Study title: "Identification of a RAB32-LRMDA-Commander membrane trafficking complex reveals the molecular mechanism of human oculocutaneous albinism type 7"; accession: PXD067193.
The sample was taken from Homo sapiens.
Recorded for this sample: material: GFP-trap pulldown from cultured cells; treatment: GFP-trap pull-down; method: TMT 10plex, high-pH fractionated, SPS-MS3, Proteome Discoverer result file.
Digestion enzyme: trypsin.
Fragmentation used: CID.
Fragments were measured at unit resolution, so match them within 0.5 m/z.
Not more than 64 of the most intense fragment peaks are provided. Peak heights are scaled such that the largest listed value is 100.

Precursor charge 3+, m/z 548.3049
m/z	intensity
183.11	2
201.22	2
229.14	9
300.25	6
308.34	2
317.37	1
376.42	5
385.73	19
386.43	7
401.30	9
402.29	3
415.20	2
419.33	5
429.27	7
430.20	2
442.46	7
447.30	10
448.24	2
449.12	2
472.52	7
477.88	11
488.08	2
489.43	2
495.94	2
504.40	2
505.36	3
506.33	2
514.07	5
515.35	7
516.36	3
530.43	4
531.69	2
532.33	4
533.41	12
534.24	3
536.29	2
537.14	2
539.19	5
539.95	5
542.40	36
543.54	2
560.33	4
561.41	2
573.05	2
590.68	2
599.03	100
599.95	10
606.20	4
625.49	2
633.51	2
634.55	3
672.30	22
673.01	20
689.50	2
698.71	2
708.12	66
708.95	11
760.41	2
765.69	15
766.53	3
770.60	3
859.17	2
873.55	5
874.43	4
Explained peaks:
m/z 376.42: y(1)
m/z 505.36: y(2)
m/z 770.60: y(4)
m/z 385.73: y(4)(2+)
m/z 477.88: y(6)(2+)
m/z 599.03: y(8)(2+)
m/z 672.30: y(9)(2+)
m/z 708.12: y(10)(2+)
m/z 765.69: y(11)(2+)
m/z 229.14: b(2)
m/z 300.25: b(3)
m/z 447.30: b(4)
m/z 560.33: b(5)
m/z 689.50: b(6)
m/z 760.41: b(7)
m/z 873.55: b(8)
m/z 634.55: b(11)(2+)
m/z 533.41: y(7)-H2O(2+)
m/z 429.27: b(4)-H2O
m/z 419.33: a(4)
m/z 430.20: b(4)-H2O iso1
m/z 448.24: b(4) iso1
m/z 561.41: b(5) iso1
m/z 874.43: b(8) iso1
First choice: LDAFIEALHQEK(+229.16) (very high)
Monoisotopic mass: 1641.8929 Da
Precursor mass error: -0.0 ppm
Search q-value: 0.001
Order not shown by the fragments: H9-Q10